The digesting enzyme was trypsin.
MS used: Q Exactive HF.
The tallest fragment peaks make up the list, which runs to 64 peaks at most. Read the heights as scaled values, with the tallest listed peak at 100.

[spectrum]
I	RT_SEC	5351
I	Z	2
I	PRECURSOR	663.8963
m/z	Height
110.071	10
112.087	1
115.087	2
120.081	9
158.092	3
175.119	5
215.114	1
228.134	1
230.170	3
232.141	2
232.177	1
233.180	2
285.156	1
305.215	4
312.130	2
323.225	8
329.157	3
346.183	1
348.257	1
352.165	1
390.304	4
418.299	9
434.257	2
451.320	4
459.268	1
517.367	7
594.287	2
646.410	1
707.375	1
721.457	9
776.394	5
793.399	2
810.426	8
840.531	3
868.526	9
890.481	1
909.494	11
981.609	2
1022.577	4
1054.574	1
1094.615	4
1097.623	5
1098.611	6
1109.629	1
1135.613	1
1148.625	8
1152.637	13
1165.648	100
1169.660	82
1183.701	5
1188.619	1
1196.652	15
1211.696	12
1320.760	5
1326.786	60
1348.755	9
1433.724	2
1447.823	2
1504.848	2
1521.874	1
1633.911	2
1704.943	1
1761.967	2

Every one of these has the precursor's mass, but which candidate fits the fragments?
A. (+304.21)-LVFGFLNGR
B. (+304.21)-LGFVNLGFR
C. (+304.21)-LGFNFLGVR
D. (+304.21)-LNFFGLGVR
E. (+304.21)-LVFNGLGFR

The peptide is (+304.21)-LVFGFLNGR (A). b and y ions that find a matching peak: 11 for A, 4 for B, 3 for C, 3 for D and 5 for E.

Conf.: firm
Peak identities:
- precursor, 1326.786
- y8, 909.494
- F immonium, 120.081
- b1, 418.299
- b4, 721.457
- b5, 868.526
- y7, 810.426
- b2, 517.367
- y1, 175.119
- whole tag, 305.215
- a1, 390.304
- a5, 840.531
- y3-17, 329.157
- y1-17, 158.092
- b6, 981.609
- y7-17, 793.399
- y2, 232.141
- R-17 immonium, 112.087
- y3, 346.183
- y2-17, 215.114
- y4, 459.268